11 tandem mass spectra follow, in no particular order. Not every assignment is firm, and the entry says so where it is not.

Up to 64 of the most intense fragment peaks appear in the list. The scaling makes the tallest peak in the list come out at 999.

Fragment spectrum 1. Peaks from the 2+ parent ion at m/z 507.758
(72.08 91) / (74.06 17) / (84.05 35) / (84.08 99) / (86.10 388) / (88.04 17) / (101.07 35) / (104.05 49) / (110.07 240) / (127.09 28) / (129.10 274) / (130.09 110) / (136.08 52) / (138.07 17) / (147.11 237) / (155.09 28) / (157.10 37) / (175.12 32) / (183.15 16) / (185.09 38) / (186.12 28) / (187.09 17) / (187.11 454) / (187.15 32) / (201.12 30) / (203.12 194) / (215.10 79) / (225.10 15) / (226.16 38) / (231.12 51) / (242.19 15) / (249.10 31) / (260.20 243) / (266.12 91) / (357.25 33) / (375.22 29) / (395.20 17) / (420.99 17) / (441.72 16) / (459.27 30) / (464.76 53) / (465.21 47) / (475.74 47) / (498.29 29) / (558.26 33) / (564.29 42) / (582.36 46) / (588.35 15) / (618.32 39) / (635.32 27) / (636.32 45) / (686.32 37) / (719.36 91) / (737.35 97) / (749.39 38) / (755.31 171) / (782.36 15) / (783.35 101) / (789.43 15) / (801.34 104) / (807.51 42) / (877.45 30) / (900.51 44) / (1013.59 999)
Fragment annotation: y1+ +K at 147.11, y2+ +L at 260.20, y3+ +D at 375.22, y6+ +C(+57.02)TI at 749.39, y7+ +Q at 877.45, b2+ +HQ at 266.12, b6+ at 755.31, y1-H2O+ at 129.10, y1-NH3+ at 130.09, y2-H2O+ at 242.19, b2-NH3+ at 249.10, immonium T at 74.06, immonium Q-NH3 at 84.05, immonium K-NH3 at 84.08, immonium L/I at 86.10, immonium D at 88.04, immonium Q at 101.07, immonium H at 110.07
Best hit: HQC(+57.02)TIDLK
Confidence: high, 99%
Bonds covered: 5 of 7 | Residues the ladder does not order: C3-I5

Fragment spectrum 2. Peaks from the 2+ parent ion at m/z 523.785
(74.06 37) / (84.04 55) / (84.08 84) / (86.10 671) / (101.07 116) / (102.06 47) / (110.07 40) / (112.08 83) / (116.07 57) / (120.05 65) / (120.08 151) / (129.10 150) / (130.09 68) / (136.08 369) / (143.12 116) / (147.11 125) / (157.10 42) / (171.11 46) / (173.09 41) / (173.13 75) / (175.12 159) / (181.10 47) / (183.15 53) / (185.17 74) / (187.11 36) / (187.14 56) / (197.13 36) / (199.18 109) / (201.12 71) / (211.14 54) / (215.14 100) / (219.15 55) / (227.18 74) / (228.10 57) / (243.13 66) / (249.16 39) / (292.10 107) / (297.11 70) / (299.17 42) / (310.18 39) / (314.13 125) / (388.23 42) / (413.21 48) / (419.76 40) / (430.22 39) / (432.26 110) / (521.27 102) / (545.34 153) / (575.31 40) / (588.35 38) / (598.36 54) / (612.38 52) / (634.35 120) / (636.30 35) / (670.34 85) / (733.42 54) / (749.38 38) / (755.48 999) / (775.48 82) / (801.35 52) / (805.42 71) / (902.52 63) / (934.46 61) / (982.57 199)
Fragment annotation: y1+ +R at 175.12, y4+ +SGL at 432.26, y5+ +L at 545.34, y7+ +PL at 755.48, y8+ +M(+15.99) at 902.52, b3+ +SGM(+15.99) at 292.10, b3-CH4SO+ at 228.10, immonium L/I at 86.10
Best hit: SGM(+15.99)PLLSGLR
Confidence: high, 99%
Bonds covered: 5 of 9 | Residues the ladder does not order: S1-G2, P4-L5, S7-L9

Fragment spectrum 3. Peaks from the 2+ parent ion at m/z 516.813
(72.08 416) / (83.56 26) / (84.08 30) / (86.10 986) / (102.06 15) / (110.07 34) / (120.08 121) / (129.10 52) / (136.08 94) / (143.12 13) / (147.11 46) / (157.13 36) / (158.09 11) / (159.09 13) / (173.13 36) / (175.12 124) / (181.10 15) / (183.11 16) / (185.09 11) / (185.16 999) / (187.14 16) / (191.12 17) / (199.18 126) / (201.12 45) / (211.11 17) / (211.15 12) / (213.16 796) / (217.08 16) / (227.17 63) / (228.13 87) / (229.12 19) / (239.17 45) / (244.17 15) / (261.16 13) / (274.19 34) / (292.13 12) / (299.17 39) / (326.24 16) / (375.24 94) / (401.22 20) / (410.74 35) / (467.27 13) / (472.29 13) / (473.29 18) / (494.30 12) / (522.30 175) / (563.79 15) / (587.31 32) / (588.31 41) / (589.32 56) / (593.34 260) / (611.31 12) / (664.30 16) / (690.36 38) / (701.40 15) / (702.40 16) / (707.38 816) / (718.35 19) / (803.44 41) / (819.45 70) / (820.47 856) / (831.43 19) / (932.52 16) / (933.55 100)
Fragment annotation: y1+ +R at 175.12, y2+ +V at 274.19, y3+ +T at 375.24, y4+ +F at 522.30, y5+ +A at 593.34, y6+ +N at 707.38, y7+ +I at 820.47, y7++ at 410.74, y8+ +L at 933.55, b2+ +VL at 213.16, b3+ +I at 326.24, y1-NH3+ at 158.09, y6-NH3+ at 690.36, y7-NH3+ at 803.44, b5-NH3+ at 494.30, a2+ at 185.16, internal TV-CO at 173.13, internal TV-H2O at 183.11, internal LI-CO at 199.18, internal TV at 201.12, internal LI at 227.17, internal IN at 228.13, internal INA at 299.17, immonium V at 72.08, immonium L/I at 86.10, immonium F at 120.08
Best hit: VLINAFTVR
Confidence: high, 99%
Bonds covered: 8 of 8 | Residues the ladder does not order: none

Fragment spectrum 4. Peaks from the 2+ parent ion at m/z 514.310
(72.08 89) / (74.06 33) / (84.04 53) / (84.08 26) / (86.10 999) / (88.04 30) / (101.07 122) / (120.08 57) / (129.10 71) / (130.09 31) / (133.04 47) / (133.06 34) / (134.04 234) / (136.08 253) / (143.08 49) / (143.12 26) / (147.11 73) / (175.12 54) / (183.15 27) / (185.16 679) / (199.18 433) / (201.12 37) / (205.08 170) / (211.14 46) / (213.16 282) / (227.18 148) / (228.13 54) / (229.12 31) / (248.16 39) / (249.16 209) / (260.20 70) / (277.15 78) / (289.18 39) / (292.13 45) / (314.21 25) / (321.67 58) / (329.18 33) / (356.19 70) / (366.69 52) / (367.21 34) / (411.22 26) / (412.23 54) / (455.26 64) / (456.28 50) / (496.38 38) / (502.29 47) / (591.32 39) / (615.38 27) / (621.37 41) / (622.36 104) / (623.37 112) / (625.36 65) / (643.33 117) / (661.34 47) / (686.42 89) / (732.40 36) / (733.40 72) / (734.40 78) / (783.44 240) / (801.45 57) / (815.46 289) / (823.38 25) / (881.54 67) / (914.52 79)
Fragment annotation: y1+ +K at 147.11, y3+ +AA at 289.18, y5+ +NV at 502.29, y6+ +I at 615.38, y7+ +A at 686.42, y8+ +E at 815.46, y9+ +V at 914.52, b2+ +IV at 213.16, y1-H2O+ at 129.10, y1-NH3+ at 130.09, y2-NH3+ at 201.12, b6-H2O+ at 622.36, a2+ at 185.16, a3+ at 314.21, internal AA at 143.08, internal IN at 228.13, internal VE at 229.12, internal NVAA at 356.19, immonium V at 72.08, immonium E-H2O at 84.04, immonium K-NH3 at 84.08, immonium L/I at 86.10
Best hit: IVEAINVAAK
Confidence: high, 99%
Bonds covered: 7 of 9 | Residues the ladder does not order: N6-V7

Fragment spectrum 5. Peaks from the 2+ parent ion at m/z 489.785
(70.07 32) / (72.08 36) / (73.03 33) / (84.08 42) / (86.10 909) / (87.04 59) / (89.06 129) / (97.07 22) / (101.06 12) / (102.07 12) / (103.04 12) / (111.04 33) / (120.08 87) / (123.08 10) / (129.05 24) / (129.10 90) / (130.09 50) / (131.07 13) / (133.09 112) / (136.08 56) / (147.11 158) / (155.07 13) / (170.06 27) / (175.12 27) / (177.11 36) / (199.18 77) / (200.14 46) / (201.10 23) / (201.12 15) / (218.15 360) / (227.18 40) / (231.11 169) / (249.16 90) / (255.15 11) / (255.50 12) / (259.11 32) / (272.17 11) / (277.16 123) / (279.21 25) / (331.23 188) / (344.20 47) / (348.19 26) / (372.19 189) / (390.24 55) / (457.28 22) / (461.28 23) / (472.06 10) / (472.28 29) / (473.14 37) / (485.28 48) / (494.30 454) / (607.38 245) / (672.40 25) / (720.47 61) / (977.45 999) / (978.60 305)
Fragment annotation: y1+ +K at 147.11, y2+ +A at 218.15, y3+ +I at 331.23, y4+ +Y at 494.30, y5+ +L at 607.38, y6+ +L at 720.47, b2+ +(-17.03)-QF at 259.11, b3+ +L at 372.19, b4+ +L at 485.28, y1-H2O+ at 129.10, y1-NH3+ at 130.09, y2-H2O+ at 200.14, y2-NH3+ at 201.12, a2+ at 231.11, a3+ at 344.20, a4+ at 457.28, internal LL-CO at 199.18, internal LL at 227.18, internal LY-CO at 249.16, internal LY at 277.16, internal YIA at 348.19, internal LLY at 390.24, internal LYIA at 461.28, immonium K-NH3 at 84.08, immonium L/I at 86.10, immonium F at 120.08, immonium Y at 136.08
Best hit: (-17.03)-QFLLYIAK
Confidence: high, 99%
Bonds covered: 6 of 7 | Residues the ladder does not order: Q1-F2

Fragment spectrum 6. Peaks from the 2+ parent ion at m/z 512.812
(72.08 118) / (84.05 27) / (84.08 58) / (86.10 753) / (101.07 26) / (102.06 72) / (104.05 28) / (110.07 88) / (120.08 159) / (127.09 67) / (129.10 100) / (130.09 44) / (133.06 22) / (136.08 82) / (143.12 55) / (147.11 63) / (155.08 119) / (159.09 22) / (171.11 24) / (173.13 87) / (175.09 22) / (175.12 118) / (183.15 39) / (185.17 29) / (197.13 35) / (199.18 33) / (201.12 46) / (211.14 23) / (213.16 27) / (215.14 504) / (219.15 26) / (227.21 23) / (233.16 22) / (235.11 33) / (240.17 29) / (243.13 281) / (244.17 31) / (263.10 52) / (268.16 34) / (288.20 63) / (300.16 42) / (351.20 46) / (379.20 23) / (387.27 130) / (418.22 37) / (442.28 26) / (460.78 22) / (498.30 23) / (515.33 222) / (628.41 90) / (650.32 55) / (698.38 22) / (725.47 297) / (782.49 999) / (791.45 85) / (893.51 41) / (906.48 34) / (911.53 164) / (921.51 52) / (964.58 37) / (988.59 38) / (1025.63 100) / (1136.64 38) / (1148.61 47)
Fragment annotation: y1+ +R at 175.12, y2+ +L at 288.20, y3+ +V at 387.27, y4+ +Q at 515.33, y5+ +I at 628.41, y6+ +P at 725.47, y7+ +G at 782.49, y8+ +E at 911.53, b2+ +LE at 243.13, b3+ +G at 300.16, y4-NH3+ at 498.30, y8-H2O+ at 893.51, b4-H2O+ at 379.20, a2+ at 215.14, internal GP-CO at 127.09, internal GP at 155.08, internal PI-CO at 183.15, internal VL-CO at 185.17, internal PI at 211.14, internal VL at 213.16, internal GPI at 268.16, immonium V at 72.08, immonium E-H2O at 84.05, immonium L/I at 86.10, immonium Q at 101.07, immonium E at 102.06
Best hit: LEGPIQVLR
Confidence: medium, 70%
Alternatives: IEGPIQVLR (very low, 30%)

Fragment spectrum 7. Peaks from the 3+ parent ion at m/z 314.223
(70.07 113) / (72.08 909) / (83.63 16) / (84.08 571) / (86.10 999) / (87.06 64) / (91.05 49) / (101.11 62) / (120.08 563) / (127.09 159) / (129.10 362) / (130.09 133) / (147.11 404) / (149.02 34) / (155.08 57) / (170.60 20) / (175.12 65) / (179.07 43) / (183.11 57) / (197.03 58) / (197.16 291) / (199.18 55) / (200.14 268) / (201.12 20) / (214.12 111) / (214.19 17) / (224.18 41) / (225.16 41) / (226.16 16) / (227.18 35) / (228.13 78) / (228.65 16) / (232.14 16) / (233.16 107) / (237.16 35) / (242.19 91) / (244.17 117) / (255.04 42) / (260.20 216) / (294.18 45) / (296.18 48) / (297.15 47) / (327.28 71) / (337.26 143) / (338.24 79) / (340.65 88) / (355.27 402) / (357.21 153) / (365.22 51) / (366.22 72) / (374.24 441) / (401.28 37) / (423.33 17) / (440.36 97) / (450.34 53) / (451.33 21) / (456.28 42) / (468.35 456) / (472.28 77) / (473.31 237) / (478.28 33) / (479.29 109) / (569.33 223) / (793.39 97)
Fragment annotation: y1+ +K at 147.11, y2+ +L at 260.20, y3+ +N at 374.24, y4+ +V at 473.31, y4++ at 237.16, b2+ +KL at 242.19, b3+ +L at 355.27, b4+ +L at 468.35, y1-H2O+ at 129.10, y1-NH3+ at 130.09, y3-NH3+ at 357.21, y4-NH3+ at 456.28, y4-NH3++ at 228.65, b2-H2O+ at 224.18, b2-NH3+ at 225.16, b3-H2O+ at 337.26, b4-H2O+ at 450.34, b4-NH3+ at 451.33, a1+ at 101.11, a2+ at 214.19, a3+ at 327.28, a4+ at 440.36, internal LL-CO at 199.18, internal NL-CO at 200.14, internal VN at 214.12, internal LL at 227.18, internal NL at 228.13, immonium V at 72.08, immonium K-NH3 at 84.08, immonium L/I at 86.10, immonium N at 87.06
Best hit: KLLLVNLK
Confidence: high, 99%
Bonds covered: 6 of 7 | Residues the ladder does not order: K1-L2

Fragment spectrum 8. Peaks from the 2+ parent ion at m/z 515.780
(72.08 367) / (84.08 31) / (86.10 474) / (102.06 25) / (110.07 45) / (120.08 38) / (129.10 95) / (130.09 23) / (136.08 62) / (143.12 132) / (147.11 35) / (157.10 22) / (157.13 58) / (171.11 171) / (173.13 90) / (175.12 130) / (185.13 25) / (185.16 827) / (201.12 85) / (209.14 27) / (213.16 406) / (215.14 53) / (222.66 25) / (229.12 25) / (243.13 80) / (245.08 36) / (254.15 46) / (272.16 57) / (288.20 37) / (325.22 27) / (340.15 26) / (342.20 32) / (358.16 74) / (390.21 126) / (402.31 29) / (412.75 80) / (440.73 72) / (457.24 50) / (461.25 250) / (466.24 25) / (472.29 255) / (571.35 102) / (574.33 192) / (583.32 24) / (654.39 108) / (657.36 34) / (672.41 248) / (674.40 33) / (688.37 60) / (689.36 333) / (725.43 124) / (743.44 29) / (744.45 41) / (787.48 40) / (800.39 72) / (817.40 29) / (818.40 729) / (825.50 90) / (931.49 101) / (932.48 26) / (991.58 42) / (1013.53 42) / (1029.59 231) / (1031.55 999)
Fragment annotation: y1+ +R at 175.12, y3+ +SQ at 390.21, y4+ +A at 461.25, y5+ +L at 574.33, y6+ +D at 689.36, y7+ +E at 818.40, y8+ +L at 931.49, y8++ at 466.24, b2+ +VL at 213.16, b3+ +E at 342.20, y7-H2O+ at 800.39, a2+ at 185.16, internal LA-CO at 157.13, internal LA at 185.13, internal DL-CO at 201.12, internal LE-CO at 215.14, internal DL at 229.12, internal LE at 243.13, internal ED at 245.08, internal LAS-H2O at 254.15, internal LAS at 272.16, internal LED-H2O at 340.15, internal LED at 358.16, immonium V at 72.08, immonium L/I at 86.10, immonium E at 102.06
Best hit: VLEDLASQR
Confidence: high, 99%
Bonds covered: 7 of 8 | Residues the ladder does not order: S7-Q8

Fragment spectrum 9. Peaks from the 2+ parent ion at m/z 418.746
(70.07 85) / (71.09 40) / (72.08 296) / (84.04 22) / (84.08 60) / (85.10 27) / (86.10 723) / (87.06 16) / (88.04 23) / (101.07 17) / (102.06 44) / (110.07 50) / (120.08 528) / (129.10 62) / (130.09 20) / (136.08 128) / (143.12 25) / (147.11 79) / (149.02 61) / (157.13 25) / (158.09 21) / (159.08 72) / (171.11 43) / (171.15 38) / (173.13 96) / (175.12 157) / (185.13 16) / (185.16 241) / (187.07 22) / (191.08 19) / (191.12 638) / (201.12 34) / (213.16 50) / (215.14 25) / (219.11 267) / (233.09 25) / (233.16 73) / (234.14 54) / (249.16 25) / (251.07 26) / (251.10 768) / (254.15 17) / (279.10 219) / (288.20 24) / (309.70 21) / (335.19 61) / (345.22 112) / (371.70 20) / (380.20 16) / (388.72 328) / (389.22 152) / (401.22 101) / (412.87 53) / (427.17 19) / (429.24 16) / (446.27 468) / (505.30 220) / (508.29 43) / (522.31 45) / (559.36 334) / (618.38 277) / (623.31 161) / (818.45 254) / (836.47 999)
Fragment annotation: y1+ +K at 147.11, y2+ +S at 234.14, y3+ +T at 335.19, y5+ +GL at 505.30, y6+ +L at 618.38, y6++ at 309.70, b2+ +AF at 219.11, b4+ +LG at 389.22, y1-H2O+ at 129.10, y1-NH3+ at 130.09, a2+ at 191.12, immonium K-NH3 at 84.08, immonium L/I at 86.10, immonium F at 120.08
Best hit: AFLGLTSK
Confidence: high, 99%
Bonds covered: 6 of 7 | Residues the ladder does not order: A1-F2

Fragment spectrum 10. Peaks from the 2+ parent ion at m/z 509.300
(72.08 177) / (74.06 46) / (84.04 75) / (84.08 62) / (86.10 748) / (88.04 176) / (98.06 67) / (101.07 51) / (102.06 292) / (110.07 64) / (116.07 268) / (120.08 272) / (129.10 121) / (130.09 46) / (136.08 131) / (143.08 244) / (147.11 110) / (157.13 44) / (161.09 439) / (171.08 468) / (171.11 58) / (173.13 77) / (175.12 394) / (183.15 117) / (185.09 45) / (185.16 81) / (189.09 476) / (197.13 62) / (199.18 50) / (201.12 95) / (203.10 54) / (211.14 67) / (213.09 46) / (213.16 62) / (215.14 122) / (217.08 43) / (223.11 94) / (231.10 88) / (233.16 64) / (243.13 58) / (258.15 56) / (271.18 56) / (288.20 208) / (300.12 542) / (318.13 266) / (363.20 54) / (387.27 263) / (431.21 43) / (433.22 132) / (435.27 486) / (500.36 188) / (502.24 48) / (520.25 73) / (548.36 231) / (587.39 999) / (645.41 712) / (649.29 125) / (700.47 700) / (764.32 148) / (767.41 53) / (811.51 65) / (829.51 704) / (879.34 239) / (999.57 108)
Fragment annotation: y1+ +R at 175.12, y2+ +I at 288.20, y3+ +V at 387.27, y4+ +L at 500.36, y5+ +S at 587.39, y6+ +L at 700.47, y7+ +E at 829.51, b2+ +ST at 189.09, b3+ +E at 318.13, b4+ +L at 431.21, y2-NH3+ at 271.18, y7-H2O+ at 811.51, b2-H2O+ at 171.08, b3-H2O+ at 300.12, a2+ at 161.09, internal LS-CO at 173.13, internal LV-CO at 185.16, internal LS at 201.12, internal TE-CO at 203.10, internal TE-H2O at 213.09, internal LV at 213.16, internal EL-CO at 215.14, internal TE at 231.10, internal EL at 243.13, immonium V at 72.08, immonium T at 74.06, immonium E-H2O at 84.04, immonium L/I at 86.10, immonium E at 102.06
Best hit: STELSLVIR
Confidence: high, 99%
Bonds covered: 7 of 8 | Residues the ladder does not order: S1-T2

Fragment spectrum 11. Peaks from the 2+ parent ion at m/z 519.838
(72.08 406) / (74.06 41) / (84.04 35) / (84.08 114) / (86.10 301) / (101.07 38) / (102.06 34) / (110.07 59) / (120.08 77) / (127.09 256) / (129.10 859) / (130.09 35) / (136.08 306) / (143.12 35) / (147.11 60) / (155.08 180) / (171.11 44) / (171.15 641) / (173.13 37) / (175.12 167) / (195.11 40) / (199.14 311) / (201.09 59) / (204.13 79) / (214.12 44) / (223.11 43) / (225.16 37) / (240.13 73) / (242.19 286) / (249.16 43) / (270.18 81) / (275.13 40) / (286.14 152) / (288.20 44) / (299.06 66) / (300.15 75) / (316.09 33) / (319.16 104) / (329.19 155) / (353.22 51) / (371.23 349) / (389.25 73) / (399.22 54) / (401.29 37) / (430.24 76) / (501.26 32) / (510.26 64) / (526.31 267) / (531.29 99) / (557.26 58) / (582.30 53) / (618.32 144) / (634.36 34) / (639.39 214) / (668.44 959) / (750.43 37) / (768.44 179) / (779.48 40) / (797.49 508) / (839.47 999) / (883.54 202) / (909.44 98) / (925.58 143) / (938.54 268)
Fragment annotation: y1+ +R at 175.12, y2+ +L at 288.20, y3+ +L at 401.29, y6+ +PAV at 668.44, y7+ +E at 797.49, y8+ +K at 925.58, b2+ +LK at 242.19, b3+ +E at 371.23, y7-H2O+ at 779.48, b2-NH3+ at 225.16, b3-H2O+ at 353.22, immonium V at 72.08, immonium E-H2O at 84.04, immonium K-NH3 at 84.08, immonium L/I at 86.10, immonium E at 102.06
Best hit: LKEPAVLLR
Confidence: high, 99%
Bonds covered: 6 of 8 | Residues the ladder does not order: P4-V6

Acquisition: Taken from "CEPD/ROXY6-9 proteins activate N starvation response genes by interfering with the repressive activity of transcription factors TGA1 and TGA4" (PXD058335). Species sampled: Arabidopsis thaliana. Proteins were proteolysed with trypsin. Which instrument? Q Exactive HF. Charge deconvolution was applied to those fragments whose charge was readable.